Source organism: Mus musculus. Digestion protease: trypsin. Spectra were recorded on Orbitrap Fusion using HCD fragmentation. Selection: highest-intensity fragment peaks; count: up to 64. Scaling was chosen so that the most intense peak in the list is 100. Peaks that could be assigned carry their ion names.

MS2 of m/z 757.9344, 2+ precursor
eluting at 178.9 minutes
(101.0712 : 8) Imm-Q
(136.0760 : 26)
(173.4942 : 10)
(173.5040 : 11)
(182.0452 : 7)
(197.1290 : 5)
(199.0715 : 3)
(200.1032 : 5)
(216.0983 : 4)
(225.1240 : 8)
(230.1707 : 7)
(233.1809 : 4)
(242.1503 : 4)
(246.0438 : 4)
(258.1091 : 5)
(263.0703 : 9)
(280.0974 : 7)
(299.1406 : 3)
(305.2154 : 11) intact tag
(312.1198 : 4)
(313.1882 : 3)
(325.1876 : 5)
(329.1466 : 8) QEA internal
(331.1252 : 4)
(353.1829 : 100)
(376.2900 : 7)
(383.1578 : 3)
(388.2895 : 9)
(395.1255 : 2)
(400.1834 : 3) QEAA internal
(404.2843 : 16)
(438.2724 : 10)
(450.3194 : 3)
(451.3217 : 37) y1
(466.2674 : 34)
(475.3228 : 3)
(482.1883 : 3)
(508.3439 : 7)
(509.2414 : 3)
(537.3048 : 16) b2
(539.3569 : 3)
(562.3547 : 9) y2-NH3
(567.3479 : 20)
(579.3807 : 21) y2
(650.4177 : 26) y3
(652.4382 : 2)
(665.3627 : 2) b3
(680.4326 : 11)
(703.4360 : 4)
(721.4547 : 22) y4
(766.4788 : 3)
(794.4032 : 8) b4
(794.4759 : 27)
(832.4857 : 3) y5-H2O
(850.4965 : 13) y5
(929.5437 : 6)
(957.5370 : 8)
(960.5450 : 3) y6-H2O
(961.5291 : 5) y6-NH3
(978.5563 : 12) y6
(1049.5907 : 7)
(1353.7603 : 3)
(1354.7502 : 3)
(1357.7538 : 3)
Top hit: (tmtpro)-MTQEAAQK(tmtpro), probability 90%
Formula: C52[13C]14H113N13[15N]4O20S | Calculated mass: 1513.8420 Da | Precursor mass error: +8.1 ppm | Intensity explained: 32% | Backbone bonds with an ion: 6 of 7 | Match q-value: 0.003 | Protein: RNA-binding protein 28 (Rbm28, Q8CGC6) | Location: 374-381 | Organism: Mus musculus | Order not shown by the fragments: M1-T2